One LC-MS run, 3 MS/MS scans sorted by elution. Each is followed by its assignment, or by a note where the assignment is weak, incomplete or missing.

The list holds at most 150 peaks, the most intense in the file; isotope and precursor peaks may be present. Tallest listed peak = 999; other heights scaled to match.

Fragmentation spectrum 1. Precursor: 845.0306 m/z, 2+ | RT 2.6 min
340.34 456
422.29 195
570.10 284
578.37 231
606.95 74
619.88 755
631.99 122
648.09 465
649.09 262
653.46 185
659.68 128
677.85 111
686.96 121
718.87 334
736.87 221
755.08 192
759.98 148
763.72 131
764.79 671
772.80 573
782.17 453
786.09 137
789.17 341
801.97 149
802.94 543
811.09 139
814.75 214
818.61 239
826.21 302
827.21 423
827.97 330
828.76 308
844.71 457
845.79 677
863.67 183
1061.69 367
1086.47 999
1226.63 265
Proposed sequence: unassigned

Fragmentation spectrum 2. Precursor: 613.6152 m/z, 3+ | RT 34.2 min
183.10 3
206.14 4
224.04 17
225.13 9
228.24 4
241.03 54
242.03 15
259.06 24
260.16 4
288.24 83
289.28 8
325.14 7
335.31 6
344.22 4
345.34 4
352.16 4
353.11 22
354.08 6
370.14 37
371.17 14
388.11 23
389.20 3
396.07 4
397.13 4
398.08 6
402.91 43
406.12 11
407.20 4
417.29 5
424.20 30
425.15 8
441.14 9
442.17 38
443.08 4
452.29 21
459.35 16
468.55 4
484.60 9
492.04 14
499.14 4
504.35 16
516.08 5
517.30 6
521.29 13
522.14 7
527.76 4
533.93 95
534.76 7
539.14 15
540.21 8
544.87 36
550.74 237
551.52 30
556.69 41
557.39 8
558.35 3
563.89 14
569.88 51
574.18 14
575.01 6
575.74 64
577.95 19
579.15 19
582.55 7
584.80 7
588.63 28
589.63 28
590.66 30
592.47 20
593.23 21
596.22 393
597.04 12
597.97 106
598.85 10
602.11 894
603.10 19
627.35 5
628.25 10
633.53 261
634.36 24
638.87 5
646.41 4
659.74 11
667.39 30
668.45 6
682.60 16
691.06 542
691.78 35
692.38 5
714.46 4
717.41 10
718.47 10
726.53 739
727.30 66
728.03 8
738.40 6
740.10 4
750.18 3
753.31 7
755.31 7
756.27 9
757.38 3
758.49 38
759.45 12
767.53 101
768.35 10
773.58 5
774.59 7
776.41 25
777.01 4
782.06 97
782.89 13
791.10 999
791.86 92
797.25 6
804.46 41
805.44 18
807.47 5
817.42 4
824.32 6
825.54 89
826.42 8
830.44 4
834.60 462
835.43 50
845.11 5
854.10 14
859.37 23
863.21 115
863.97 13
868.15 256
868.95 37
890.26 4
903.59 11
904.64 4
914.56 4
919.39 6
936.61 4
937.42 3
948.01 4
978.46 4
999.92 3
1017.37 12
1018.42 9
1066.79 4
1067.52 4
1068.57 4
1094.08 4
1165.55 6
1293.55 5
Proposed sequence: no confident match

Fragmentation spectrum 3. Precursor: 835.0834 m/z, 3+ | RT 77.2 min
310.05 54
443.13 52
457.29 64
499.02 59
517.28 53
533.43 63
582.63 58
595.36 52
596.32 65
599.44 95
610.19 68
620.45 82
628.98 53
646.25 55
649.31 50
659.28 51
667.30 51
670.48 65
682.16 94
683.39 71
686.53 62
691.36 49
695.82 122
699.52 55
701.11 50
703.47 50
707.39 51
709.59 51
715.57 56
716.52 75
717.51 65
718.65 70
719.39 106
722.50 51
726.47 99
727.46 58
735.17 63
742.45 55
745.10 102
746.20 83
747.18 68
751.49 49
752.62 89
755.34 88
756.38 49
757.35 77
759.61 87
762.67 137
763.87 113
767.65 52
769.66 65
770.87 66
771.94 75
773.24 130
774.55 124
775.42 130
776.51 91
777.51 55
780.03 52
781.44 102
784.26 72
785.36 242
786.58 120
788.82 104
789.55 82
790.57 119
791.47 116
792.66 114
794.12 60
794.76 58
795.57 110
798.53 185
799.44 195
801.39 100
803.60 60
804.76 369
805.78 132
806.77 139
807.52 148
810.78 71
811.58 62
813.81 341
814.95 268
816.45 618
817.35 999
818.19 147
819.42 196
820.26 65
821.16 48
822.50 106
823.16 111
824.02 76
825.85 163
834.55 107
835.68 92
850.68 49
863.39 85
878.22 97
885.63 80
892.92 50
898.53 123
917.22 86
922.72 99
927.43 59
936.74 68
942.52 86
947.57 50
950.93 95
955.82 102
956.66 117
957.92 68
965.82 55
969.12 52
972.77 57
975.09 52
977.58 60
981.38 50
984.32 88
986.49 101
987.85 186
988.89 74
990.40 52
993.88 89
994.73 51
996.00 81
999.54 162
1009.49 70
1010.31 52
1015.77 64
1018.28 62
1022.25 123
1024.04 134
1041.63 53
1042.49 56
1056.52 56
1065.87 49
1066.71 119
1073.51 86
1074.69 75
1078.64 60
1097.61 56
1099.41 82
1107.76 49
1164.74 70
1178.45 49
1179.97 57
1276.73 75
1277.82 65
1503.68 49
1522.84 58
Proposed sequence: not identified

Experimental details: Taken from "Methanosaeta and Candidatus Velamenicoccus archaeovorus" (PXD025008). Conditions of this sample: run type: fraction series; organism: Methanosaeta and Candidatus Velamenicoccus archaeovorus (enrichment culture); material: cells; medium: methanogenic medium with limonene as carbon source; extract: 10 000 S pellet (10kS cells); fraction: gel slice 01. Protease: trypsin. Fragmentation was carried out by CID, with LTQ Orbitrap Velos as the instrument. Low-resolution MS/MS; allow 0.5 m/z on fragment masses.